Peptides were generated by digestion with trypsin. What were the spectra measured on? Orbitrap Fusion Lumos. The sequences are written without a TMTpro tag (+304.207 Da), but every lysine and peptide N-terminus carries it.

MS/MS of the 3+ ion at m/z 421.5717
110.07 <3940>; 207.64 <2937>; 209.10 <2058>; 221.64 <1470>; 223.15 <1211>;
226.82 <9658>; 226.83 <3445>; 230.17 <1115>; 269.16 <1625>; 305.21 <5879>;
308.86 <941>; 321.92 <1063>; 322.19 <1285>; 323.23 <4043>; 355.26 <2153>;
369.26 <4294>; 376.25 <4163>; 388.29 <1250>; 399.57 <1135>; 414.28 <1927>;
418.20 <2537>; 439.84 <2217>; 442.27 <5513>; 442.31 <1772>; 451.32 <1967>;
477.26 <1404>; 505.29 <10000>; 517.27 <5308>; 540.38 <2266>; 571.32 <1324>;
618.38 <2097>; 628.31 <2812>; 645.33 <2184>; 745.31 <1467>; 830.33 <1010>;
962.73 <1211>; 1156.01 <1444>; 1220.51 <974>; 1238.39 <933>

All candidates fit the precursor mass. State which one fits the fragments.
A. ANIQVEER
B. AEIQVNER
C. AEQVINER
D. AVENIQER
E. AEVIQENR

Selected: B, AEIQVNER. b and y ions matched: 1 for A, 6 for B, 3 for C, 1 for D and 3 for E.

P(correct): 99%
Fragment annotation: 305.21 (tag ion); 376.25 (b1); 418.20 (y3); 505.29 (b2); 517.27 (y4); 618.38 (b3); 628.31 (y5-NH3); 645.33 (y5)